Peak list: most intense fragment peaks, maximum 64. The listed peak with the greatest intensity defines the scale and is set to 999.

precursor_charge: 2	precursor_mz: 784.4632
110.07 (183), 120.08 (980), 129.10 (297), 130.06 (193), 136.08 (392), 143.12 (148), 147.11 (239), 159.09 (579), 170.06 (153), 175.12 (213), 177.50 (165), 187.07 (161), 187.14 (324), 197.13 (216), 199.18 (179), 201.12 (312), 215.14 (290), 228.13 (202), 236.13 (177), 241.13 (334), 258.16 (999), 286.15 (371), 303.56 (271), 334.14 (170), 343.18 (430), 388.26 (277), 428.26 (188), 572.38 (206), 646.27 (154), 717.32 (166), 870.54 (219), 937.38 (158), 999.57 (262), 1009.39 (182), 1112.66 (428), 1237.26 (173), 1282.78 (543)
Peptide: WVGILEGLQAILQK
Confidence: 99%
Modifications: none
Calculated monoisotopic mass: 1566.9134 Da
Mass error: -1.0 ppm
Backbone bonds with an ion: 8 of 13
Protein match: Serine/threonine-protein kinase MRCK beta (CDC42BPB, E1BP72)
Location: 1206-1219
Taxon: Bos taurus
Residues the ladder does not order: W1-V2, G7-Q9, A10-I11, L12-Q13
Fragment ions: [(129.10, "y1-H2O+"), (147.11, "y1+"), (159.09, "immonium W"), (187.07, "int. EG"), (258.16, "a2+"), (286.15, "b2+"), (343.18, "b3+"), (388.26, "y3+"), (572.38, "y5+"), (870.54, "y8+"), (999.57, "y9+"), (1112.66, "y10+"), (1282.78, "y12+")]

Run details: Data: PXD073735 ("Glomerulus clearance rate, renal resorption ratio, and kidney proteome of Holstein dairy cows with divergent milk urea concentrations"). Biological source: Bos taurus. Experimental condition: strain: German Holstein; material: kidney cortex and medulla; medium: total mixed ration, 15% crude protein. The sample was digested using trypsin. The experiment used Q Exactive HF as its mass spectrometer.